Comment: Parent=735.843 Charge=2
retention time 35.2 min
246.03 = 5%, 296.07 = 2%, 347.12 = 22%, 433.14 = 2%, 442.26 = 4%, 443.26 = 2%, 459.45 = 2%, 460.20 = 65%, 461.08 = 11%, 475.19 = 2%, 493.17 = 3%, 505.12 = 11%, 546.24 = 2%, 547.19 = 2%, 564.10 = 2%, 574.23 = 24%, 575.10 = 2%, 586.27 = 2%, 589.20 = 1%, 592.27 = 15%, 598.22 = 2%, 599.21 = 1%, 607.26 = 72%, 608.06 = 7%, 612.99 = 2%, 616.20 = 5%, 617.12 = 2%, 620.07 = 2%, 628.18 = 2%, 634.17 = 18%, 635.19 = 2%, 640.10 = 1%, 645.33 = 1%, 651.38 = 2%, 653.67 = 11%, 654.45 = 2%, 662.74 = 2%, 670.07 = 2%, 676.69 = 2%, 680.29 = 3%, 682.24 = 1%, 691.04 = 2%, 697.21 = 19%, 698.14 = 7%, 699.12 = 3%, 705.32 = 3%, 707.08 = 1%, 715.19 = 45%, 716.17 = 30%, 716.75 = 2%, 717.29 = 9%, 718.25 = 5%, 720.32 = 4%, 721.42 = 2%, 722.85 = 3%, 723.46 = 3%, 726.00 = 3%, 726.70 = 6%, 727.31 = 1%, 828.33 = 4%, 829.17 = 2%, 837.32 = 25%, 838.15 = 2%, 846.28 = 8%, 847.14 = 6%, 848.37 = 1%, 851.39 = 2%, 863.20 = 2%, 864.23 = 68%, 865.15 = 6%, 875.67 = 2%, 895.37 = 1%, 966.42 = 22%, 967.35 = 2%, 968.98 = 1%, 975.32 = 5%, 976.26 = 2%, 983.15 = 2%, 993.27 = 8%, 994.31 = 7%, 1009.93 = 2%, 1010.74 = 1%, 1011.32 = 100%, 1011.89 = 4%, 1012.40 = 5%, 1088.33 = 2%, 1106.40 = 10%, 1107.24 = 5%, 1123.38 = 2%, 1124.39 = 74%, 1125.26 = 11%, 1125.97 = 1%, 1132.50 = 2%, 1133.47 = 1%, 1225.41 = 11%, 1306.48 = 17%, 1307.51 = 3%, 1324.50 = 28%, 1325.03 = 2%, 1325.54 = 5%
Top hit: SSSNEEVMFLTVQ
ID confidence: confident
Modifications: none
Molecular formula: C62H99N15O24S
Monoisotopic mass: 1469.6708 Da
Explained intensity: 71%
Bond coverage: 7 of 12
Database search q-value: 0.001
Protein match: Alpha-2-macroglobulin (A2M, P01023)
Protein positions: 94-106
Organism: Homo sapiens
Observed mass: 1469.671 Da
Peptide ends: one end was not made by the enzyme
Order not shown by the fragments: S1-E5, V7-M8
Fragment ions: {"246.03": "y2+", "347.12": "y3+", "442.26": "y4-H2O+", "460.20": "y4+", "461.08": "y4+ isotope", "505.12": "b5+", "607.26": "y5+", "616.20": "b6-H2O+", "634.17": "b6+", "635.19": "b6+ isotope", "705.32": "a7+", "715.19": "b7-H2O+", "720.32": "y6-H2O+", "721.42": "y6-H2O+ isotope", "837.32": "y7+", "838.15": "y7+ isotope", "846.28": "b8-H2O+", "864.23": "b8+", "865.15": "b8+ isotope", "966.42": "y8+", "967.35": "y8+ isotope", "993.27": "b9-H2O+", "1011.32": "b9+", "1106.40": "b10-H2O+", "1107.24": "b10-H2O+ isotope", "1124.39": "b10+", "1125.26": "b10+ isotope", "1225.41": "b11+", "1306.48": "b12-H2O+", "1324.50": "b12+"}

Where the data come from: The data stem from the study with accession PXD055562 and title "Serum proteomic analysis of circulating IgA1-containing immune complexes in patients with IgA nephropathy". The sample is from Homo sapiens. Enzyme: trypsin. Spectra from LTQ Orbitrap Velos. The fragment scans are low resolution (about ±0.5 m/z).